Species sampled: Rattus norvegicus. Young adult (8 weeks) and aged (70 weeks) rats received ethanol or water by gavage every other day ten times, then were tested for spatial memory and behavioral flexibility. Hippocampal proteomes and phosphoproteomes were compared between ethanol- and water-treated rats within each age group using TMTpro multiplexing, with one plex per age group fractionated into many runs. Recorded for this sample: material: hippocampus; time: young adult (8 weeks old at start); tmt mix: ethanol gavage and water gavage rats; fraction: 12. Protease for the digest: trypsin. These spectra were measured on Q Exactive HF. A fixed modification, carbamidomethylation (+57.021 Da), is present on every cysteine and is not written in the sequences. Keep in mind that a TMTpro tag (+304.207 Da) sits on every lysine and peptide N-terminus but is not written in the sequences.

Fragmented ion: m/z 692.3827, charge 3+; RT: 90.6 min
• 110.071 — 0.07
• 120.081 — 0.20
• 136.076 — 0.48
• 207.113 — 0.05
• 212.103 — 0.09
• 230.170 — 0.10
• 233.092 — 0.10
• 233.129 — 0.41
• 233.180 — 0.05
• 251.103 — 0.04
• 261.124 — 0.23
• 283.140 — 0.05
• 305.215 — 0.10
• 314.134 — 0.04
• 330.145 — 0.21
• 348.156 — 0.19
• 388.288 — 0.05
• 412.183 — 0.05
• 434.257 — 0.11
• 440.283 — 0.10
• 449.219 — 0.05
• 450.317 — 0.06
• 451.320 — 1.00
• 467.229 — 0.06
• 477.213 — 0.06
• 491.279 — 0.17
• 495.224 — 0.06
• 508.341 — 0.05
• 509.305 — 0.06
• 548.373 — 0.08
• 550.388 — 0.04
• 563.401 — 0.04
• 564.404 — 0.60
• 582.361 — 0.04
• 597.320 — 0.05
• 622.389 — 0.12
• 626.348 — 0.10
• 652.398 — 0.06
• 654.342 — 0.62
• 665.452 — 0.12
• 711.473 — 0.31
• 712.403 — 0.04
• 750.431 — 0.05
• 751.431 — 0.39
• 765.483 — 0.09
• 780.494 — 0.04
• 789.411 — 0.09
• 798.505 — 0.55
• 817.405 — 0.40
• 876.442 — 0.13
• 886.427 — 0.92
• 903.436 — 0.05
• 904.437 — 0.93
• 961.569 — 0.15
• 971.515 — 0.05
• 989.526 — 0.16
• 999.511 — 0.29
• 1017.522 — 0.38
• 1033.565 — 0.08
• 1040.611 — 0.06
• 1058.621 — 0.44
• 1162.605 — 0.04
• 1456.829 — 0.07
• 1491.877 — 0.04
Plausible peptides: {"EGYYSIPYSFIK": "99%"}
Mods: only the fixed ones | Calculated mass: 2074.1272 Da | Mass error: -0.5 ppm | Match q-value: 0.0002 | Residues the ladder does not order: none
Peak labels:
• 110.071 — 0.07 <n/a>
• 120.081 — 0.20 <immonium F>
• 136.076 — 0.48 <immonium Y>
• 207.113 — 0.05 <n/a>
• 212.103 — 0.09 <n/a>
• 230.170 — 0.10 <n/a>
• 233.092 — 0.10 <YS-H2O internal>
• 233.129 — 0.41 <PY-CO internal>
• 233.180 — 0.05 <n/a>
• 251.103 — 0.04 <YS internal>
• 261.124 — 0.23 <PY internal>
• 283.140 — 0.05 <n/a>
• 305.215 — 0.10 <tag ion>
• 314.134 — 0.04 <n/a>
• 330.145 — 0.21 <PYS-H2O internal>
• 348.156 — 0.19 <PYS internal>
• 388.288 — 0.05 <n/a>
• 412.183 — 0.05 <n/a>
• 434.257 — 0.11 <b1>
• 440.283 — 0.10 <n/a>
• 449.219 — 0.05 <n/a>
• 450.317 — 0.06 <n/a>
• 451.320 — 1.00 <y1>
• 467.229 — 0.06 <n/a>
• 477.213 — 0.06 <n/a>
• 491.279 — 0.17 <b2>
• 495.224 — 0.06 <PYSF internal>
• 508.341 — 0.05 <n/a>
• 509.305 — 0.06 <n/a>
• 548.373 — 0.08 <n/a>
• 550.388 — 0.04 <n/a>
• 563.401 — 0.04 <n/a>
• 564.404 — 0.60 <y2>
• 582.361 — 0.04 <n/a>
• 597.320 — 0.05 <n/a>
• 622.389 — 0.12 <n/a>
• 626.348 — 0.10 <a3>
• 652.398 — 0.06 <n/a>
• 654.342 — 0.62 <b3>
• 665.452 — 0.12 <n/a>
• 711.473 — 0.31 <y3>
• 712.403 — 0.04 <n/a>
• 750.431 — 0.05 <n/a>
• 751.431 — 0.39 <n/a>
• 765.483 — 0.09 <n/a>
• 780.494 — 0.04 <y4-H2O>
• 789.411 — 0.09 <a4>
• 798.505 — 0.55 <y4>
• 817.405 — 0.40 <b4>
• 876.442 — 0.13 <a5>
• 886.427 — 0.92 <b5-H2O>
• 903.436 — 0.05 <n/a>
• 904.437 — 0.93 <b5>
• 961.569 — 0.15 <y5>
• 971.515 — 0.05 <n/a>
• 989.526 — 0.16 <a6>
• 999.511 — 0.29 <b6-H2O>
• 1017.522 — 0.38 <b6>
• 1033.565 — 0.08 <n/a>
• 1040.611 — 0.06 <y6-H2O>
• 1058.621 — 0.44 <y6>
• 1162.605 — 0.04 <n/a>
• 1456.829 — 0.07 <n/a>
• 1491.877 — 0.04 <n/a>